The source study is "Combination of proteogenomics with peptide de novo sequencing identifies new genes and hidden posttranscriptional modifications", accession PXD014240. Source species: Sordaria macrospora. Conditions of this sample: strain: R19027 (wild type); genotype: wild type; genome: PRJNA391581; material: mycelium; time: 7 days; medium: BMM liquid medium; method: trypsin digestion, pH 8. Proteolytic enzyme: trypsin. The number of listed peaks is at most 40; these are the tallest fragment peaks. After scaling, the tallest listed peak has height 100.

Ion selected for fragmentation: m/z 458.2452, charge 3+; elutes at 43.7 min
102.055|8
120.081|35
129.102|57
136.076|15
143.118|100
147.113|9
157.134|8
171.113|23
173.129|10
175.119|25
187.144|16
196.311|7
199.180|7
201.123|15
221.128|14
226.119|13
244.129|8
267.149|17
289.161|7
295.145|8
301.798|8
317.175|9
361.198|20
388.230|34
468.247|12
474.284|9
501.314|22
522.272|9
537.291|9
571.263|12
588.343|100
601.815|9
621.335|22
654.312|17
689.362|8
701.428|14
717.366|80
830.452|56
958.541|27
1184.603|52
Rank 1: AVEDKIENIWR
Confidence: 99%
Mods: none | Chemical formula: C61H97N17O19 | Calculated monoisotopic mass: 1371.7147 Da | Error: -0.6 ppm | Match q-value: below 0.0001 | Species: Sordaria macrospora | Observed mass: 1371.714 Da | Residues whose order the peaks leave open: A1-V2, E7-N8
Peak assignments: [(102.055, "imm E"), (143.118, "a2"), (171.113, "b2"), (175.119, "y1"), (244.129, "int. DK"), (361.198, "y2"), (474.284, "y3"), (537.291, "y8^2"), (601.815, "y9^2"), (717.366, "y5"), (830.452, "y6"), (958.541, "y7"), (1184.603, "y9-H2O")]